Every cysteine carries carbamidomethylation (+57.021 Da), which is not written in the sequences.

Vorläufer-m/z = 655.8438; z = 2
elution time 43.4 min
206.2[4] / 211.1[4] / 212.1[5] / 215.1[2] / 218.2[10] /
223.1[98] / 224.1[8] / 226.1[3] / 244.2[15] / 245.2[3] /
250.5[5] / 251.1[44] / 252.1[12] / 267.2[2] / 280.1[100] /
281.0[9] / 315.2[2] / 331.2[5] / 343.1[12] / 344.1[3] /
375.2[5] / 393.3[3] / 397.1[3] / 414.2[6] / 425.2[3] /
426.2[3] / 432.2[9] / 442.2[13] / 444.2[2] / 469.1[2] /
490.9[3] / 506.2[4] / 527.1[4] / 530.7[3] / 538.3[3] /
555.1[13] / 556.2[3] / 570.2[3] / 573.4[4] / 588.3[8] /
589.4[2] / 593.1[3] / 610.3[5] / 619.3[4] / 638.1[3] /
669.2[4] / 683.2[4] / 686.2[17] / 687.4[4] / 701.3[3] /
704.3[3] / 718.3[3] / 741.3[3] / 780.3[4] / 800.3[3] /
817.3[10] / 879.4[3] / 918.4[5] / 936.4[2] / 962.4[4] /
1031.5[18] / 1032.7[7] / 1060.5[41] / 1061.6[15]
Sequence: HIPNMVLMMPK [99%]
PTMs: none | Calculated mass: 1309.6709 Da | Error: +1.6 ppm | Backbone bonds with an ion: 6 of 10 | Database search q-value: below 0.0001 | Observed mass: 1309.673 Da | Order not shown by the fragments: H1-I2, P3-M5, P10-K11
Annotated peaks:
206.2[4] <?> / 211.1[4] <?> / 212.1[5] <?> / 215.1[2] <?> / 218.2[10] <?> /
223.1[98] <a2> / 224.1[8] <?> / 226.1[3] <y2-H2O> / 244.2[15] <y2> / 245.2[3] <?> /
250.5[5] <?> / 251.1[44] <b2> / 252.1[12] <?> / 267.2[2] <?> / 280.1[100] <?> /
281.0[9] <?> / 315.2[2] <?> / 331.2[5] <?> / 343.1[12] <?> / 344.1[3] <?> /
375.2[5] <y3> / 393.3[3] <?> / 397.1[3] <?> / 414.2[6] <?> / 425.2[3] <?> /
426.2[3] <?> / 432.2[9] <?> / 442.2[13] <?> / 444.2[2] <b4-H2O> / 469.1[2] <?> /
490.9[3] <?> / 506.2[4] <y4> / 527.1[4] <?> / 530.7[3] <?> / 538.3[3] <?> /
555.1[13] <?> / 556.2[3] <?> / 570.2[3] <?> / 573.4[4] <?> / 588.3[8] <?> /
589.4[2] <?> / 593.1[3] <b5> / 610.3[5] <?> / 619.3[4] <y5> / 638.1[3] <?> /
669.2[4] <?> / 683.2[4] <?> / 686.2[17] <?> / 687.4[4] <?> / 701.3[3] <?> /
704.3[3] <?> / 718.3[3] <y6> / 741.3[3] <?> / 780.3[4] <?> / 800.3[3] <?> /
817.3[10] <?> / 879.4[3] <?> / 918.4[5] <b8-H2O> / 936.4[2] <b8> / 962.4[4] <?> /
1031.5[18] <?> / 1032.7[7] <?> / 1060.5[41] <y9> / 1061.6[15] <y9 isotope>

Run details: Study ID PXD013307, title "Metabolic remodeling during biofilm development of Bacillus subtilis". The origin of the sample is Bacillus subtilis subsp. subtilis NCIB 3610 = ATCC 6051 = DSM 10. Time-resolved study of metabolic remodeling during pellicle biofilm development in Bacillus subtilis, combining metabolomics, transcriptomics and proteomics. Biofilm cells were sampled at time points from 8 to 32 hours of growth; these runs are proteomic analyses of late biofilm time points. Recorded for this sample: strain: NCIB 3610; material: pellicle biofilm cells; time: 28 h. Digestion of the proteins employed trypsin. Dissociation method: HCD. Fragments were measured at unit resolution, so match them within 0.5 m/z.